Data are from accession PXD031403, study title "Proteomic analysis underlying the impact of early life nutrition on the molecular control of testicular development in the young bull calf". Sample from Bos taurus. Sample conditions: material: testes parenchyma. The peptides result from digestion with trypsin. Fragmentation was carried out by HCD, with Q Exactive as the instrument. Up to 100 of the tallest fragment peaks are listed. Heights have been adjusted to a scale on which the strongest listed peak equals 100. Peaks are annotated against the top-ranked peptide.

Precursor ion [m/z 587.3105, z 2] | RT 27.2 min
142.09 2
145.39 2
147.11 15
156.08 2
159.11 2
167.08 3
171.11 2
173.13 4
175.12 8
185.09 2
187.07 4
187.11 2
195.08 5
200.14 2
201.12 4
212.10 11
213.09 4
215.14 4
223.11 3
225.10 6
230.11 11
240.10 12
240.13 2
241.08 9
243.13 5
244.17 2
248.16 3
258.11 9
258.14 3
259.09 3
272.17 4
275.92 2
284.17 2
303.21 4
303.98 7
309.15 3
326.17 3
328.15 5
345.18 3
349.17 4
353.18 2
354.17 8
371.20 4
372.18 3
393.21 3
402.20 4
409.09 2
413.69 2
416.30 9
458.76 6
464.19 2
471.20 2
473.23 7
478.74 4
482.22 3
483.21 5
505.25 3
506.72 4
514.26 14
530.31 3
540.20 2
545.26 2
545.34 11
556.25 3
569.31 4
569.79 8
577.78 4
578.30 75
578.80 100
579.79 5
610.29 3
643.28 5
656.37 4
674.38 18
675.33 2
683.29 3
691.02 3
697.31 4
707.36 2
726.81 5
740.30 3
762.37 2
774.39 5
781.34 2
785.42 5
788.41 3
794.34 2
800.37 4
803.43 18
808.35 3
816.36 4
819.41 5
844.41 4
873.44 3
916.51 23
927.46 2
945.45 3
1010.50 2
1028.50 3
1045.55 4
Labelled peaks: 147.11 is y1; 303.21 is y2; 416.30 is y3; 545.34 is y4; 674.38 is y5; 803.43 is y6; 916.51 is y7; 458.76 is y7(2+); 1045.55 is y8; 258.11 is b2; 371.20 is b3; 514.26 is b8(2+); 656.37 is y5-H2O; 785.42 is y6-H2O; 393.21 is y6-H2O(2+); 240.10 is b2-H2O; 241.08 is b2-NH3; 353.18 is b3-H2O; 354.17 is b3-NH3; 482.22 is b4-H2O; 483.21 is b4-NH3; 740.30 is b6-H2O; 505.25 is b8-H2O(2+); 230.11 is a2; 578.30 is p-H2O(2+); 578.80 is p-NH3(2+); 215.14 is int(EL-CO); 243.13 is int(EL); 259.09 is int(EE)
Best match: QELEEEIRK
Est. probability: 99%
Could also be: none close
Theoretical neutral mass: 1172.6037 Da
Precursor mass error: +2.3 ppm
Bond coverage: 8 of 8
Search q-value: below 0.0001
From protein: GTPase, IMAP family member 4 (GIMAP4, A0AAF6DMA5)
Location: 292-300
Protein's organism: Bos taurus
Order not fixed by the main ion series: none